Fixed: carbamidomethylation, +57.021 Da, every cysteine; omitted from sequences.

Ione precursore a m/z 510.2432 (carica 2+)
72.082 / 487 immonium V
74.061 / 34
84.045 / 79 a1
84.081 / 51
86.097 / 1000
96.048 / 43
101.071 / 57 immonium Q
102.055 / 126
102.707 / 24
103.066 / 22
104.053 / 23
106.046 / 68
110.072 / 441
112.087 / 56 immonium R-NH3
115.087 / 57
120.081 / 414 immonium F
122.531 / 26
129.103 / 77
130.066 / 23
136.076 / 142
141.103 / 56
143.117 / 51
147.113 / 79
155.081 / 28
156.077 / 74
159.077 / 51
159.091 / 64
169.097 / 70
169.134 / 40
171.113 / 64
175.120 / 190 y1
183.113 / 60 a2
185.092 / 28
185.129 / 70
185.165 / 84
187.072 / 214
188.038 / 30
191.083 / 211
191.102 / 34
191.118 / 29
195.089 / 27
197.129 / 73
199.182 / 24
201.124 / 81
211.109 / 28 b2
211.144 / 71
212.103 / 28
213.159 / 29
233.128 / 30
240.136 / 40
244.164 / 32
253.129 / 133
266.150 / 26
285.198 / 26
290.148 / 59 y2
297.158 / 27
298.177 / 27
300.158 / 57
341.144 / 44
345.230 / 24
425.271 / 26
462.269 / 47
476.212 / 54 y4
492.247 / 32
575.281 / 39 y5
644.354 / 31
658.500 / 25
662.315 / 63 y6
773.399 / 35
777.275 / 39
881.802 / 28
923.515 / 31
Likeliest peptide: [-17.0265]-QVFSVADDR 0.99
Modifications: cyclisation to pyroglutamate on the N-terminus
Elemental formula: C44H66N12O16
Precursor error: -0.1 ppm
Explained intensity: 26%
Source protein: Methionine--tRNA ligase (metG, A0ABY3Z3T8)
Order taken from the database: Q1-V2, A6-D7

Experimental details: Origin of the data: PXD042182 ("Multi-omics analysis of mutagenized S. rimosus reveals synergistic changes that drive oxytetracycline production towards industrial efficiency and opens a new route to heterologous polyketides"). Source organism: Streptomyces rimosus subsp. rimosus. Sample details: material: cells. The digest was prepared with trypsin. Note that the instrument was Q Exactive HF. Charge deconvolution was applied to those fragments whose charge was readable.